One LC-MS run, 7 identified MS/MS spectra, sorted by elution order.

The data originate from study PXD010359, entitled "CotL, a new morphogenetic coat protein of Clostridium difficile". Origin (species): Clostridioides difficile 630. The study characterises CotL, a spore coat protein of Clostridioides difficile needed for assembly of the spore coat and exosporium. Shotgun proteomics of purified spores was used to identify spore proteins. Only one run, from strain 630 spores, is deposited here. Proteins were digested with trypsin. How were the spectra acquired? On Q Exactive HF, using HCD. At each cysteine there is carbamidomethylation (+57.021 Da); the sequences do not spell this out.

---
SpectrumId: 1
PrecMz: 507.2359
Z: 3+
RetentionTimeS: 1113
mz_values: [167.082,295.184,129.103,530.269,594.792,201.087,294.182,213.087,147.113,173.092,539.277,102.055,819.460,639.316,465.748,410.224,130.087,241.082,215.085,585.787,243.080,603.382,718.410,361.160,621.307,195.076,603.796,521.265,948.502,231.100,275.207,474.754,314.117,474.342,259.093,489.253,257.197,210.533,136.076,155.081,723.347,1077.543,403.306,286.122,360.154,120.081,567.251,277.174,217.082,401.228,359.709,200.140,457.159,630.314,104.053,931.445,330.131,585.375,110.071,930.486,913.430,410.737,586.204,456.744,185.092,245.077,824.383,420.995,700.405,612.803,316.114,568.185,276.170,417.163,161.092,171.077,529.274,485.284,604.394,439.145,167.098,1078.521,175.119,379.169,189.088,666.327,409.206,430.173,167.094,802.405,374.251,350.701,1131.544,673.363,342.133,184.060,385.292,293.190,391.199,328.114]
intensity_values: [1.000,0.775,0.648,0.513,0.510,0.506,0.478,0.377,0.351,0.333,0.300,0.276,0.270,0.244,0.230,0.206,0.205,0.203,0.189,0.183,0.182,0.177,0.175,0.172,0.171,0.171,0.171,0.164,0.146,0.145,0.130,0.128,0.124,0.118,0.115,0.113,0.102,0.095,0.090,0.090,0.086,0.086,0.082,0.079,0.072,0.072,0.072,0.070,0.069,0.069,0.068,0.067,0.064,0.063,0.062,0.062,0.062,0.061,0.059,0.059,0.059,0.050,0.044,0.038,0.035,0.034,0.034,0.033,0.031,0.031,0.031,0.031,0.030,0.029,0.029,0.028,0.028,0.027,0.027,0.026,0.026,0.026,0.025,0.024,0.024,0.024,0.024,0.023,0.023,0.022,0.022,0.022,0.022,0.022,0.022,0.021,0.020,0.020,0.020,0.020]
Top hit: [-17.0265]-QMAEEETDEAKKK
Assignment confidence: 0.99
Also possible: none found
Theoretical neutral mass: 1518.6872 Da
Order taken from the database: Q1-M2
Peaks accounted for:
m/z 147.11: y1
m/z 275.21: y2
m/z 403.31: y3
m/z 474.34: y4
m/z 603.38: y5
m/z 718.41: y6
m/z 359.71: y6 2+
m/z 819.46: y7
m/z 948.50: y8
m/z 474.75: y8 2+
m/z 1077.54: y9
m/z 539.28: y9 2+
m/z 603.80: y10 2+
m/z 639.32: y11 2+
m/z 243.08: b2
m/z 314.12: b3
m/z 129.10: y1-H2O
m/z 130.09: y1-NH3
m/z 257.20: y2-H2O
m/z 385.29: y3-H2O
m/z 585.38: y5-H2O
m/z 293.19: y5-H2O 2+
m/z 700.41: y6-H2O
m/z 350.70: y6-H2O 2+
m/z 401.23: y7-H2O 2+
m/z 930.49: y8-H2O
m/z 465.75: y8-H2O 2+
m/z 530.27: y9-H2O 2+
m/z 594.79: y10-H2O 2+
m/z 630.31: y11-H2O 2+
m/z 215.09: a2
m/z 286.12: a3
m/z 316.11: int DEA
m/z 330.13: int AEE
m/z 417.16: int TDEA
m/z 102.06: immonium E
m/z 104.05: immonium M

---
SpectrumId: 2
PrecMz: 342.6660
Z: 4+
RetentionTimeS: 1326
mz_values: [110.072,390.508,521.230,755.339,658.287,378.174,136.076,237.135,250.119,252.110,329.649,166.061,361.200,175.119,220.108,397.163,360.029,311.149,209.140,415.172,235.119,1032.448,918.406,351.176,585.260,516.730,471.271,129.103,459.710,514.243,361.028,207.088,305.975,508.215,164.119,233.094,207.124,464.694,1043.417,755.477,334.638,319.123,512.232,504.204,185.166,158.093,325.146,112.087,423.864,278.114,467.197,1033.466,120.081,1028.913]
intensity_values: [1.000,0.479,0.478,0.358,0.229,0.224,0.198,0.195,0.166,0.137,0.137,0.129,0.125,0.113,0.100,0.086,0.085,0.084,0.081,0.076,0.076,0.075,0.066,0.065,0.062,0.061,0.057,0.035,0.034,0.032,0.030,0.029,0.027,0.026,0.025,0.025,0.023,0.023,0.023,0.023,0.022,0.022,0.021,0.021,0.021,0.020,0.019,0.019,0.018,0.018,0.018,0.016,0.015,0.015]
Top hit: VVHNYPHCWR
Assignment confidence: 0.99
Also possible: none found
Theoretical neutral mass: 1366.6353 Da
Order taken from the database: none
Peaks accounted for:
m/z 175.12: y1
m/z 361.20: y2
m/z 521.23: y3
m/z 658.29: y4
m/z 329.65: y4 2+
m/z 755.34: y5
m/z 378.17: y5 2+
m/z 918.41: y6
m/z 459.71: y6 2+
m/z 1032.45: y7
m/z 516.73: y7 2+
m/z 585.26: y8 2+
m/z 390.51: y8 3+
m/z 158.09: y1-NH3
m/z 504.20: y3-NH3
m/z 508.22: y7-NH3 2+
m/z 207.12: int PH-CO
m/z 209.14: int VH-CO
m/z 235.12: int PH
m/z 237.14: int VH
m/z 250.12: int NY-CO
m/z 252.11: int HN
m/z 278.11: int NY
m/z 351.18: int VHN
m/z 415.17: int HNY
m/z 514.24: int VHNY
m/z 110.07: immonium H
m/z 112.09: immonium R-NH3
m/z 136.08: immonium Y

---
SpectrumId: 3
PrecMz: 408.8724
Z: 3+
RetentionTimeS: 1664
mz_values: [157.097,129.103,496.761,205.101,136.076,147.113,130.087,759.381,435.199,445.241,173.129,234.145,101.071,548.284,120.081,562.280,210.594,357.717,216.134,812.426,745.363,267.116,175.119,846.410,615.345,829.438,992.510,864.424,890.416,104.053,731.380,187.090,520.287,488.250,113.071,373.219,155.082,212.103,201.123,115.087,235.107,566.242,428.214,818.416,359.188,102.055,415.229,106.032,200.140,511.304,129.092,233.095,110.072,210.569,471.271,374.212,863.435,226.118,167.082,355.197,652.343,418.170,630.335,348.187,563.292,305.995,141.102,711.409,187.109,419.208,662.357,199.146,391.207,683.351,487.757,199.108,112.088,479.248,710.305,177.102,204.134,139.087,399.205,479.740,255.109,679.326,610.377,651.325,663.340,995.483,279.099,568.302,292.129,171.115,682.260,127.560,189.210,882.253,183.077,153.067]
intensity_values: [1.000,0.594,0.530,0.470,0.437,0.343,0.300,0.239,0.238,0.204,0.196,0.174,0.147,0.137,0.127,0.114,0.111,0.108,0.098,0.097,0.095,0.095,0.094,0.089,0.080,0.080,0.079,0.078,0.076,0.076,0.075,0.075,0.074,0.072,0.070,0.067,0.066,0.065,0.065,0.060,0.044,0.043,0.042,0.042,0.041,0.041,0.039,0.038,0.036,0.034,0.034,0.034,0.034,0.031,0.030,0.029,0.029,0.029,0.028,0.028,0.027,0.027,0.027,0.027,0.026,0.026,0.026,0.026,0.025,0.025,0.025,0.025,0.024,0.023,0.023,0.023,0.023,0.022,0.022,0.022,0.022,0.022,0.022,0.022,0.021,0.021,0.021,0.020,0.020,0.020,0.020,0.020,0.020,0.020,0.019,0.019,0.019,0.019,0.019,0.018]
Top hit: TMYDRIPNSK
Assignment confidence: 0.99
Also possible: none found
Theoretical neutral mass: 1223.5969 Da
Order taken from the database: R5-I6
Peaks accounted for:
m/z 147.11: y1
m/z 234.15: y2
m/z 348.19: y3
m/z 445.24: y4
m/z 357.72: y6 2+
m/z 415.23: y7 2+
m/z 992.51: y8
m/z 496.76: y8 2+
m/z 562.28: y9 2+
m/z 233.10: b2
m/z 129.10: y1-H2O
m/z 130.09: y1-NH3
m/z 216.13: y2-H2O
m/z 428.21: y4-NH3
m/z 812.43: y7-NH3
m/z 487.76: y8-H2O 2+
m/z 488.25: y8-NH3 2+
m/z 205.10: a2
m/z 435.20: int YDR
m/z 548.28: int YDRI
m/z 566.24: int MYDR
m/z 104.05: immonium M
m/z 112.09: immonium R-NH3
m/z 136.08: immonium Y

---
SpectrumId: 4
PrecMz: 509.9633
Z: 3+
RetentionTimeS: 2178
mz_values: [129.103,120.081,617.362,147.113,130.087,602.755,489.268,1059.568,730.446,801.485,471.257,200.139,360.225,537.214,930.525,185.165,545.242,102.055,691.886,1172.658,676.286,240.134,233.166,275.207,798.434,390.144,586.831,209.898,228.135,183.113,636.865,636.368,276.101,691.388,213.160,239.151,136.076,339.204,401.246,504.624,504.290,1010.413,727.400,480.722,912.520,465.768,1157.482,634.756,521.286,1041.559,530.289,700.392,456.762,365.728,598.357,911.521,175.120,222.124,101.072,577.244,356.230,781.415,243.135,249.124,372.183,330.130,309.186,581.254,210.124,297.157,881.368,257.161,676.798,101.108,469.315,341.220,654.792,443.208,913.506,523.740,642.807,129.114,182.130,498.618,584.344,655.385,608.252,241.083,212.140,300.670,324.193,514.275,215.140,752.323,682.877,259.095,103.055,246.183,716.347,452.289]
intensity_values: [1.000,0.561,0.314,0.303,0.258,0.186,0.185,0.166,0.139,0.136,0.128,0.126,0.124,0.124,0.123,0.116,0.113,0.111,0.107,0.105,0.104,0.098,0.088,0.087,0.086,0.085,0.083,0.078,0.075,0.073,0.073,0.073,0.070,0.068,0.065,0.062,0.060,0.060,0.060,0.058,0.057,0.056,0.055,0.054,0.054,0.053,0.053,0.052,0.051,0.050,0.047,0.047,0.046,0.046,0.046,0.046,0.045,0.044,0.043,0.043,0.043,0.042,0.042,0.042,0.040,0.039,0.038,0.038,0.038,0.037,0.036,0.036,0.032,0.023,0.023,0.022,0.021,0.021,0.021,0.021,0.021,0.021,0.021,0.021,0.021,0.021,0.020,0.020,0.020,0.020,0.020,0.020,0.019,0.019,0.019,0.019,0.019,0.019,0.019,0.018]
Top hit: KQVIEEALKEGGVK
Assignment confidence: 0.99
Also possible: none found
Theoretical neutral mass: 1526.8668 Da
Order taken from the database: none
Peaks accounted for:
m/z 147.11: y1
m/z 246.18: y2
m/z 360.23: y4
m/z 489.27: y5
m/z 617.36: y6
m/z 309.19: y6 2+
m/z 730.45: y7
m/z 365.73: y7 2+
m/z 801.49: y8
m/z 401.25: y8 2+
m/z 930.53: y9
m/z 465.77: y9 2+
m/z 1059.57: y10
m/z 530.29: y10 2+
m/z 1172.66: y11
m/z 586.83: y11 2+
m/z 636.37: y12 2+
m/z 700.39: y13 2+
m/z 257.16: b2
m/z 356.23: b3
m/z 469.32: b4
m/z 598.36: b5
m/z 727.40: b6
m/z 798.43: b7
m/z 911.52: b8
m/z 691.39: b13 2+
m/z 129.10: y1-H2O
m/z 130.09: y1-NH3
m/z 471.26: y5-H2O
m/z 300.67: y6-NH3 2+
m/z 912.52: y9-H2O
m/z 913.51: y9-NH3
m/z 456.76: y9-H2O 2+
m/z 1041.56: y10-H2O
m/z 521.29: y10-H2O 2+
m/z 691.89: y13-NH3 2+
m/z 239.15: b2-H2O
m/z 240.13: b2-NH3
m/z 339.20: b3-NH3
m/z 452.29: b4-NH3
m/z 781.42: b7-NH3
m/z 682.88: b13-NH3 2+
m/z 101.11: a1
m/z 504.29: parent-NH3 3+
m/z 185.17: int VI-CO
m/z 200.14: int QV-CO
m/z 213.16: int VI
m/z 215.14: int IE-CO
m/z 228.14: int QV
m/z 243.14: int IE
m/z 330.13: int EEA
m/z 341.22: int QVI
m/z 101.07: immonium Q
m/z 102.06: immonium E
m/z 504.62: parent-NH3 3+ iso1
m/z 636.87: y12 2+ iso1

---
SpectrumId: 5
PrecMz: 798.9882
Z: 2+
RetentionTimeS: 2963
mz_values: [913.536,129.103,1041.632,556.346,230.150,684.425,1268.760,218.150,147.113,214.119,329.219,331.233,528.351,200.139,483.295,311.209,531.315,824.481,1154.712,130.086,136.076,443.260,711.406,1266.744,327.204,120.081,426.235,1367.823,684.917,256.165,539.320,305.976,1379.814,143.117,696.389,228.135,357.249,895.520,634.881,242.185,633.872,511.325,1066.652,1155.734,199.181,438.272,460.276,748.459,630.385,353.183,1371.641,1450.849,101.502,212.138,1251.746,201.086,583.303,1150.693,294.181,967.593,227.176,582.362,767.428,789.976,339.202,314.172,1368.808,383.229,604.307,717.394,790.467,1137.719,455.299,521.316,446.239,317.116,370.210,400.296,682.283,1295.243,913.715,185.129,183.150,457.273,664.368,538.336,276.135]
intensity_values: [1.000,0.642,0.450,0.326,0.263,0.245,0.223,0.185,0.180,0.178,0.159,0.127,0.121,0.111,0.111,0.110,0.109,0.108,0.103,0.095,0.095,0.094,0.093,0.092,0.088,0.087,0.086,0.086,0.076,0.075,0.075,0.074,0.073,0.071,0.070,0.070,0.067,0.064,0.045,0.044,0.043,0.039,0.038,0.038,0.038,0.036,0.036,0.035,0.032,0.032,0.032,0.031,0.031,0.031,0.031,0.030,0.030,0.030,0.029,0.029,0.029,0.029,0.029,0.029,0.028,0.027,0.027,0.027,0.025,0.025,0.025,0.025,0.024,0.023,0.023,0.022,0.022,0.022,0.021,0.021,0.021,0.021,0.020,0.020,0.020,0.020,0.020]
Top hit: TKVNIKPSVVAELAK
Assignment confidence: 0.99
Also possible: none found
Theoretical neutral mass: 1595.9610 Da
Order taken from the database: P7-V9
Peaks accounted for:
m/z 147.11: y1
m/z 218.15: y2
m/z 331.23: y3
m/z 460.28: y4
m/z 531.32: y5
m/z 630.39: y6
m/z 913.54: y9
m/z 457.27: y9 2+
m/z 1041.63: y10
m/z 521.32: y10 2+
m/z 1154.71: y11
m/z 1268.76: y12
m/z 634.88: y12 2+
m/z 1367.82: y13
m/z 684.43: y13 2+
m/z 748.46: y14 2+
m/z 230.15: b2
m/z 329.22: b3
m/z 443.26: b4
m/z 556.35: b5
m/z 967.59: b9
m/z 1066.65: b10
m/z 1266.74: b12
m/z 633.87: b12 2+
m/z 1379.81: b13
m/z 1450.85: b14
m/z 129.10: y1-H2O
m/z 130.09: y1-NH3
m/z 200.14: y2-H2O
m/z 895.52: y9-H2O
m/z 1251.75: y12-NH3
m/z 212.14: b2-H2O
m/z 311.21: b3-H2O
m/z 426.24: b4-NH3
m/z 538.34: b5-H2O
m/z 539.32: b5-NH3
m/z 528.35: a5
m/z 789.98: parent-H2O 2+
m/z 790.47: parent-NH3 2+
m/z 185.13: int LA
m/z 201.09: int AE
m/z 214.12: int VN
m/z 228.14: int NI
m/z 242.19: int IK
m/z 314.17: int AEL
m/z 327.20: int VNI
m/z 383.23: int PSVV
m/z 455.30: int KVNI

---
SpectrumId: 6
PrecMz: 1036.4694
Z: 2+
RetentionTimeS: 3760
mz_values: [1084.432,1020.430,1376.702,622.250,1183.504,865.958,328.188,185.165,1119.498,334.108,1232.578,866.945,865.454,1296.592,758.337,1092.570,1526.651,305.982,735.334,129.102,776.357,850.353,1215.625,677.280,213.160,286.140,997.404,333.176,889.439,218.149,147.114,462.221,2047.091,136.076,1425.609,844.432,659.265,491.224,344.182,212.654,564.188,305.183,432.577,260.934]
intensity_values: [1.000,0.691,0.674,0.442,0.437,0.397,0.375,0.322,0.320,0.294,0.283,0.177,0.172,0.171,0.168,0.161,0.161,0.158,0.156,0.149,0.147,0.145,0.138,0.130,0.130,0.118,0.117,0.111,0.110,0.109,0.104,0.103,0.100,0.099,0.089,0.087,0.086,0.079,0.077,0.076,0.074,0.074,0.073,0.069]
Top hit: IVDAM[+15.9949]TELVSM[+15.9949]DICEDAK
Assignment confidence: 0.99
Also possible: none found
Theoretical neutral mass: 2070.9159 Da
Order taken from the database: I1-V2, A4-M5
Peaks accounted for:
m/z 147.11: y1
m/z 218.15: y2
m/z 333.18: y3
m/z 462.22: y4
m/z 622.25: y5
m/z 735.33: y6
m/z 850.35: y7
m/z 997.40: y8
m/z 1084.43: y9
m/z 1183.50: y10
m/z 1296.59: y11
m/z 1425.61: y12
m/z 1526.65: y13
m/z 213.16: b2
m/z 328.19: b3
m/z 776.36: b7
m/z 889.44: b8
m/z 129.10: y1-H2O
m/z 1020.43: y9-CH4SO
m/z 1119.50: y10-CH4SO
m/z 1232.58: y11-CH4SO
m/z 758.34: b7-H2O
m/z 185.17: a2
m/z 286.14: int VDA
m/z 334.11: int DAM[+15.9949]
m/z 344.18: int TEL

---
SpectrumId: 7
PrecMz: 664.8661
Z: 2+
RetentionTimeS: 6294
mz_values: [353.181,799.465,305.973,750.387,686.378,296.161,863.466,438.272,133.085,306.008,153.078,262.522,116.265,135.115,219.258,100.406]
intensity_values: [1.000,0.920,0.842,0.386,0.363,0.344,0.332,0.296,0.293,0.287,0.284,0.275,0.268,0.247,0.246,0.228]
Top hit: [-17.0265]-QALGILSILM[+15.9949]DR
Assignment confidence: 0.90
Also possible: none found
Theoretical neutral mass: 1327.7170 Da
Order taken from the database: Q1-L3, S7-R12
Peaks accounted for:
m/z 750.39: y6
m/z 863.47: y7
m/z 296.16: b3
m/z 353.18: b4
m/z 799.47: y7-CH4SO